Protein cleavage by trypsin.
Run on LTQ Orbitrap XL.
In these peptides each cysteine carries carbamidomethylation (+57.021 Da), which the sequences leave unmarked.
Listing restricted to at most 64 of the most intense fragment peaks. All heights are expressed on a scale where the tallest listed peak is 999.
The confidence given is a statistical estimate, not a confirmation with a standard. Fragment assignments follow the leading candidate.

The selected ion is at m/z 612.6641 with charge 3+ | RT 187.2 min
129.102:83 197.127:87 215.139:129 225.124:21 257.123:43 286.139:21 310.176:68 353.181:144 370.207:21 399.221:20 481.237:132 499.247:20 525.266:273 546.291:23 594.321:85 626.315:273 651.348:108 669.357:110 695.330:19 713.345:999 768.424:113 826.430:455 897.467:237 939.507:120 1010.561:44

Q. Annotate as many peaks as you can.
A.
* 129.102 = y1-H2O
* 215.139 = a2
* 225.124 = b2-H2O
* 257.123 = int QQ
* 286.139 = int GVE
* 310.176 = y2
* 353.181 = b3-H2O
* 370.207 = int LQQ
* 399.221 = int LGVE
* 481.237 = b4-H2O
* 499.247 = b4
* 525.266 = y5
* 594.321 = b5-H2O
* 626.315 = y6
* 651.348 = b6-H2O
* 669.357 = b6
* 695.330 = y7-H2O
* 713.345 = y7
* 768.424 = b7
* 826.430 = y8
* 897.467 = b8
* 939.507 = y9

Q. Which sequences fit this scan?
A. ELQQLGVEILSTGGTYK
Match probability: 0.99

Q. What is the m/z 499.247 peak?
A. Ion: b4. m/z: 499.247. Corresponds to the first 4 residues (ELQQ), charge 1+.

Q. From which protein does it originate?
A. Bifunctional purine biosynthesis protein PurH (purH, Q88DK3), residues 29 to 45.

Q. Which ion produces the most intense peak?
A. m/z 713.345 = y7; the last 7 residues (STGGTYK), charge 1+.

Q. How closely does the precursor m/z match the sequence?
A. The m/z calculates to 612.6632, so the error is +1.5 ppm.